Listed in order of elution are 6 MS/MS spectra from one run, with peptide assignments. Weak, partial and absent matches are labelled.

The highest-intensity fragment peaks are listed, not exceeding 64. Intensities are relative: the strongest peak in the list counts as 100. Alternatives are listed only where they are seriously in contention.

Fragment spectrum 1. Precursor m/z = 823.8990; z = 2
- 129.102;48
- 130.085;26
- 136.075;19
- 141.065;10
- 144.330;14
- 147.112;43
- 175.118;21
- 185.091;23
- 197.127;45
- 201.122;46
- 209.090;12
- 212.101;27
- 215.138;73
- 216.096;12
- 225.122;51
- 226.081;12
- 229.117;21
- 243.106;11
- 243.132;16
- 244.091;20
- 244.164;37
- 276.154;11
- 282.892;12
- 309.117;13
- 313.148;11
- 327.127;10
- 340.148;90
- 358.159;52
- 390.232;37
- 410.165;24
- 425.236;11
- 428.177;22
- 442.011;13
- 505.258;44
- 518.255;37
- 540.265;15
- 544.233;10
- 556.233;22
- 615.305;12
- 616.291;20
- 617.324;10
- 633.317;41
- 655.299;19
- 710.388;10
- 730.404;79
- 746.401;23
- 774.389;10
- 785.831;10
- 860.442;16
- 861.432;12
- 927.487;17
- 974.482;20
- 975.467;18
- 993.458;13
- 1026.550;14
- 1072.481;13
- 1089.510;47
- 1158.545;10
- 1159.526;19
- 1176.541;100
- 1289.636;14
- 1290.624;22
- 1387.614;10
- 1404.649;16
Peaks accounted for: {"y1 +K": 147.11, "y4 +SGV": 390.23, "y5 +D": 505.26, "y6 +Q": 633.32, "y7 +L": 746.40, "y8 +D": 861.43, "y9 +N": 975.47, "y10 +N": 1089.51, "y11 +S": 1176.54, "y12 +L": 1289.64, "y13 +D": 1404.65, "b2 +EL": 243.13, "b3 +D": 358.16, "y1-H2O": 129.10, "y1-NH3": 130.09, "y6-H2O": 615.31, "y6-NH3": 616.29, "y10-NH3": 1072.48, "y11-NH3": 1159.53, "y13-NH3": 1387.61, "b2-H2O": 225.12, "b3-H2O": 340.15, "b5-H2O": 540.27, "a2": 215.14, "LS internal": 201.12, "QD-CO internal": 216.10, "LD internal": 229.12, "QD internal": 244.09}
Rank 1: ELDLSNNDLQDSGVK
Confidence in the match: tentative
Not ruled out: ELDLSNN(+0.98)NLQDSGVK (doubtful); ELDLSDNNLQDSGVK (doubtful); ELDLSN(+0.98)NNLQDSGVK (doubtful)

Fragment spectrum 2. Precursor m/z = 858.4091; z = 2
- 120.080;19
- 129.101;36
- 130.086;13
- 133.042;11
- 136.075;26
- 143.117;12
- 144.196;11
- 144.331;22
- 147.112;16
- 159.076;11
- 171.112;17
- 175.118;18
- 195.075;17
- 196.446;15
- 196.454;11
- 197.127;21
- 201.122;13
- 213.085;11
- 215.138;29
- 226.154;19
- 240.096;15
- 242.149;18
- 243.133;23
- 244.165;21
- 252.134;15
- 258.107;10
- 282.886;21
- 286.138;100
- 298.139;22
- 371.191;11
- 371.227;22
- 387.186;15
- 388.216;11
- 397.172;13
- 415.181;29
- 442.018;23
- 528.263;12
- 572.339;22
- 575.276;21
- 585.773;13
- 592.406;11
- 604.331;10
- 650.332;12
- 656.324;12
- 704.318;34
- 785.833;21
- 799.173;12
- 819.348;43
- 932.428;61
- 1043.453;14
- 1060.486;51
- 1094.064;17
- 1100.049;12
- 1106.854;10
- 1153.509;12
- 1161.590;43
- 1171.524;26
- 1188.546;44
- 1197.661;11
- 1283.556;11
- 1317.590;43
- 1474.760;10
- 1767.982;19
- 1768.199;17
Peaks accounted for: {"y1 +R": 175.12, "y5": 575.28, "y6 +E": 704.32, "y7 +D": 819.35, "y8 +L": 932.43, "y9 +Q": 1060.49, "y10 +Q": 1188.55, "y11 +E": 1317.59, "b2 +IG": 171.11, "b3 +D": 286.14, "b5 +LE": 528.26, "b6 +Q": 656.32, "y9-NH3": 1043.45, "y10-NH3": 1171.52, "y10-H2O^2+": 585.77, "a2": 143.12, "LEQ internal": 371.19, "GDLE internal": 415.18}
Rank 1: IGDLEQQLDEEEAAR
Confidence in the match: confident
Not ruled out: -
Mods: none
Error: +1.6 ppm
Matched intensity: 42%
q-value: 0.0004
Source protein: Myosin-9 (MYH9, A0A671YF00)
Peptide ends: one end was not made by the enzyme

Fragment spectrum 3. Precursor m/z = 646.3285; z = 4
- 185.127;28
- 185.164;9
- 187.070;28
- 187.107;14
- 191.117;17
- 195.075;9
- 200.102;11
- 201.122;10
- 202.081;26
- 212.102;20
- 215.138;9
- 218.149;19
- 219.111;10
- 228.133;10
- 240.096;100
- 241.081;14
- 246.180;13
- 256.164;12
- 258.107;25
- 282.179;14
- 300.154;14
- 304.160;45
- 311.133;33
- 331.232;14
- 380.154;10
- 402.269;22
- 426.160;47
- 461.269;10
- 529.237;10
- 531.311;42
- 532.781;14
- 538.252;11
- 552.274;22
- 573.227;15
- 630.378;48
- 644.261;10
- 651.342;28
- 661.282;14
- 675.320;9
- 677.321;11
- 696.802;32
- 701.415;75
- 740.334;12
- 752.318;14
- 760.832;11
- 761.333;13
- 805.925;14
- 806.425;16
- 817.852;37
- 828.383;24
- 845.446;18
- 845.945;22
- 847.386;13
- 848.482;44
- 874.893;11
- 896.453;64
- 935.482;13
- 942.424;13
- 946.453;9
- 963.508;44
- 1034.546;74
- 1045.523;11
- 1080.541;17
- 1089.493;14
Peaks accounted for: {"y8": 896.45, "y15^2+": 805.93, "b4": 529.24, "b6 +PN": 740.33, "y15^2+ 13C": 806.43}
Rank 1: LYHDPNMTSGSLELKPVEGNPQR
Confidence in the match: doubtful
Not ruled out: -

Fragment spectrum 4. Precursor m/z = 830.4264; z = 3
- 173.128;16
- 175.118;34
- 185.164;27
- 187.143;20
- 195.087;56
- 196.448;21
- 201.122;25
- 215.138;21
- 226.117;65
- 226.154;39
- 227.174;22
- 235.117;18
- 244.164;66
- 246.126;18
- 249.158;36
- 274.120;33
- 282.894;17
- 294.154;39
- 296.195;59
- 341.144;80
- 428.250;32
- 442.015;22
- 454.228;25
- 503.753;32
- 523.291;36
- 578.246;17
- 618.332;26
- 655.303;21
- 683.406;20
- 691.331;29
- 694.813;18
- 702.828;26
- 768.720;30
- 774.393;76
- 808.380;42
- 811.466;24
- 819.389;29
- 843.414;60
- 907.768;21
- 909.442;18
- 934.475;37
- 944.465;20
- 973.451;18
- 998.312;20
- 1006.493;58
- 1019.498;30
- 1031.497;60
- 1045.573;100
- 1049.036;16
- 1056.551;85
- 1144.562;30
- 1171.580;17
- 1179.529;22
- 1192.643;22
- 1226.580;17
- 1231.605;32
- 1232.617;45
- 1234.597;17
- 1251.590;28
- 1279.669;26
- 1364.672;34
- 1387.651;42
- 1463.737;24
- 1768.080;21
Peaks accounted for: {"y2 +PK": 244.16, "y4 +PS": 428.25, "y7 +AAL": 683.41, "y8 +Q": 811.47, "y10 +PH": 1045.57, "y10^2+": 523.29, "y11 +F": 1192.64, "y12 +S": 1279.67, "y18^2+": 934.48, "y22^3+": 774.39, "y2-H2O": 226.15, "b7-H2O": 691.33, "PQD internal": 341.14, "PQDI internal": 454.23, "PHQAAL internal": 618.33}
Rank 1: PAPQDISSATELSFPHQAALPSPK
Confidence in the match: fairly confident
Not ruled out: -
Mods: none
Error: -1.0 ppm
Matched intensity: 30%
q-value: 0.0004
Source protein: Zgc:85932 (zgc:85932, A0A671WES0)

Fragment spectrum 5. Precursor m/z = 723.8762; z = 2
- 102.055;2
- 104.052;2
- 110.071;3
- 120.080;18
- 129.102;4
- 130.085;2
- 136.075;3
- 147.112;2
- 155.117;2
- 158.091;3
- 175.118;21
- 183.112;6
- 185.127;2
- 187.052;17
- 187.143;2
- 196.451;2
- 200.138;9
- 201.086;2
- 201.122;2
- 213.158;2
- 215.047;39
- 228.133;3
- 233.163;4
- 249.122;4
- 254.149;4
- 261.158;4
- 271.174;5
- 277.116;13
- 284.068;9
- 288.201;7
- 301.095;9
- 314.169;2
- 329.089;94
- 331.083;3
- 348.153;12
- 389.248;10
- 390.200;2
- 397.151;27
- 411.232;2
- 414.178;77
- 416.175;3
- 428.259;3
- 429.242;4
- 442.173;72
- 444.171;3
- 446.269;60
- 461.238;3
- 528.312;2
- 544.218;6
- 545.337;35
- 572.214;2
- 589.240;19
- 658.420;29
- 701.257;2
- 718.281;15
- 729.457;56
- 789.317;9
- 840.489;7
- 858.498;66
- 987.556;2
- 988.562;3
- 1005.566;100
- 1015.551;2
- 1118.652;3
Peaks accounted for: {"y1 +R": 175.12, "y2 +L": 288.20, "y3 +T": 389.25, "y4 +G": 446.27, "y5 +V": 545.34, "y6 +L": 658.42, "y7 +A": 729.46, "y8 +E": 858.50, "y9 +F": 1005.57, "y10 +I": 1118.65, "b2 +C(+39.99)A": 215.05, "b3 +N": 329.09, "b4 +I": 442.17, "b5 +F": 589.24, "b6 +E": 718.28, "b7 +A": 789.32, "y1-NH3": 158.09, "y2-NH3": 271.17, "y4-H2O": 428.26, "y4-NH3": 429.24, "y5-NH3": 528.31, "y8-H2O": 840.49, "y9-H2O": 987.56, "b5-NH3": 572.21, "b6-NH3": 701.26, "a2": 187.05, "a3": 301.10, "a4": 414.18, "AL internal": 185.13, "NI-CO internal": 200.14, "EA internal": 201.09, "LV internal": 213.16, "NI internal": 228.13, "IF-CO internal": 233.16, "FE-CO internal": 249.12, "IF internal": 261.16, "FE internal": 277.12, "EAL internal": 314.17, "FEA internal": 348.15, "IFE internal": 390.20, "IFEA internal": 461.24, "E immonium": 102.06, "F immonium": 120.08}
Rank 1: C(+39.99)ANIFEALVGTLR
Confidence in the match: leaning
Not ruled out: -

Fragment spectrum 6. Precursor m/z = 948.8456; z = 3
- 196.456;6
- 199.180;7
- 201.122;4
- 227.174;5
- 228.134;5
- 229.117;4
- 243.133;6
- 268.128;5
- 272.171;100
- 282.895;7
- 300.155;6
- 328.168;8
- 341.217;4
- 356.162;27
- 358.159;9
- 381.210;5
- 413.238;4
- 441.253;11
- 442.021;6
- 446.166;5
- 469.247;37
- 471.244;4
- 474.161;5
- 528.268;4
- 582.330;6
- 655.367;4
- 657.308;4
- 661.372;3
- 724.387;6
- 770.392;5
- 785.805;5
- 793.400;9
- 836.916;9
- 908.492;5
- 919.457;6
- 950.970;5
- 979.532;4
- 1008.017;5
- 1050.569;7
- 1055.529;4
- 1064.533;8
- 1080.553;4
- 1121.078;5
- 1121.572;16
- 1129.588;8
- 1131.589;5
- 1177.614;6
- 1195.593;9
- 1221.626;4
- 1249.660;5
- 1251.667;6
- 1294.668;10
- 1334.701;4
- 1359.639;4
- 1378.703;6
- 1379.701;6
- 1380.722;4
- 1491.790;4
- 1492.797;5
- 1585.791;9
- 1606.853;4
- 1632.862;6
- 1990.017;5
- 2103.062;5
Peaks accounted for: none made
Rank 1: unidentified

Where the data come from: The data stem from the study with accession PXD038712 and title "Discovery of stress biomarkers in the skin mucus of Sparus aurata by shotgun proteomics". The sample is from Sparus aurata. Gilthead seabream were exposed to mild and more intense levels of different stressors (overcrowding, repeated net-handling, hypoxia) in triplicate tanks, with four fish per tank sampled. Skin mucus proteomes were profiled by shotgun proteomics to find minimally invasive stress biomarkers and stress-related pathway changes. Recorded for this sample: material: skin mucus; treatment: repeated net-handling. The protein sample was treated with trypsin for digestion. The instrument used was Q Exactive.